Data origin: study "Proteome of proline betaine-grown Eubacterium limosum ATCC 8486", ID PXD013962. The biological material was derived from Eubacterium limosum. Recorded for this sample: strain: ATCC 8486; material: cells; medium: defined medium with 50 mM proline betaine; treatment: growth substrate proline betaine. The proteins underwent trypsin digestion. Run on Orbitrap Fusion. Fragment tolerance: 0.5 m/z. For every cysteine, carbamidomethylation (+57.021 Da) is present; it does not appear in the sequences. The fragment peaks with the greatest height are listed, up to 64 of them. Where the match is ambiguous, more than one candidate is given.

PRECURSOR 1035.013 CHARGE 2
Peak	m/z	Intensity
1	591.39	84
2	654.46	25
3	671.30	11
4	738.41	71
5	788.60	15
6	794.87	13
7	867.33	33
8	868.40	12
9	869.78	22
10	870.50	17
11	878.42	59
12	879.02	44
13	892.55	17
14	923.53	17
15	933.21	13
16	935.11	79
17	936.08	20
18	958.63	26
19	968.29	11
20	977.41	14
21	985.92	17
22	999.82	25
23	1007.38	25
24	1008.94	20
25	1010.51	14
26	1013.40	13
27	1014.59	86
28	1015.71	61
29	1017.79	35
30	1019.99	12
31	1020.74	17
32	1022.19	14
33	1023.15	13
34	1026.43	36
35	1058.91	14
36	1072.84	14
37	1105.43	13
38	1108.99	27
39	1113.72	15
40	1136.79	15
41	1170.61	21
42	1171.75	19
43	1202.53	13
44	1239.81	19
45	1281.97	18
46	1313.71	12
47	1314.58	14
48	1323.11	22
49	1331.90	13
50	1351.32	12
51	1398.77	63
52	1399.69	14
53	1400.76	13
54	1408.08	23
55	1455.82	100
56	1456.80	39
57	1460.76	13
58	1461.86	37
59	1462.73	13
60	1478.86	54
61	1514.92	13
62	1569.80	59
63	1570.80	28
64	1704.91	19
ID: TVIWNGPMGVFEFPEFAK
Certainty: confident
Modified residues: none | Monoisotopic mass: 2068.0128 Da | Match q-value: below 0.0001 | Protein match: Phosphoglycerate kinase (pgk, A0ABT5URA6) | Taxon: Eubacterium limosum | Precursor neutral mass: 2068.011 Da | Residues the ladder does not order: T1-V2, P7-M8, P14-E15, F16-K18
Interpreted peaks: 591.39 (y5) | 654.46 (b6-NH3) | 671.30 (b6) | 738.41 (y6) | 867.33 (y7) | 868.40 (y7 M+1) | 878.42 (y15^2+) | 935.11 (y16^2+) | 1014.59 (y8) | 1015.71 (y8 M+1) | 1026.43 (parent-H2O^2+) | 1113.72 (y9) | 1170.61 (y10) | 1171.75 (y10 M+1) | 1202.53 (b11) | 1313.71 (b12-H2O) | 1398.77 (y12) | 1399.69 (y12 M+1) | 1455.82 (y13) | 1456.80 (y13 M+1) | 1460.76 (b13-H2O) | 1478.86 (b13) | 1569.80 (y14) | 1570.80 (y14 M+1) | 1704.91 (b15)